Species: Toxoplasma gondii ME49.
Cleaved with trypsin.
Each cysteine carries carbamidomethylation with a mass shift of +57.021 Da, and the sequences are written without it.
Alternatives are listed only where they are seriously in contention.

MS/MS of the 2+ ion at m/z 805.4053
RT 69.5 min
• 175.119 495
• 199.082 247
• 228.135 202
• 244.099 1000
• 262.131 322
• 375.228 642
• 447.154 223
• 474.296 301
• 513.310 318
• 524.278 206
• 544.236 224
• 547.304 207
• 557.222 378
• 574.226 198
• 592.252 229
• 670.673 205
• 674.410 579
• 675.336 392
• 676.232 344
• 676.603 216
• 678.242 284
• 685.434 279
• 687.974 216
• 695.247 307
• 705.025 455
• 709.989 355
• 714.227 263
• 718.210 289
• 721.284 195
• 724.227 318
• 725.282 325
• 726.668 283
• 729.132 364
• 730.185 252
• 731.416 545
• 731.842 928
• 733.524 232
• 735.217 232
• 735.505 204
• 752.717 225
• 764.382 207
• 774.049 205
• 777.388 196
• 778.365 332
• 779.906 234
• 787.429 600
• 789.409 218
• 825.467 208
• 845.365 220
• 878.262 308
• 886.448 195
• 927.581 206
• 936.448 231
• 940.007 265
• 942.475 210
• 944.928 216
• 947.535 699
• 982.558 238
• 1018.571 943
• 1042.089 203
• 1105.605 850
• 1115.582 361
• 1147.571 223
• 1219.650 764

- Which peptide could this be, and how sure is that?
  DGAFNSACLSLVSLR (very strong)

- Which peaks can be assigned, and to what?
  175.119 [y1], 474.296 [y4], 574.226 [b6-H2O], 674.410 [y6], 947.535 [y8], 1018.571 [y9], 1105.605 [y10], 1219.650 [y11]

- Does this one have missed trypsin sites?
  No, none.

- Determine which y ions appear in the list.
  y1, y4, y6, y8, y9, y10 and y11.

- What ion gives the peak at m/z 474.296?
  The ion observed at m/z 474.296 is y4. It represents the last 4 residues (VSLR), charge 1+.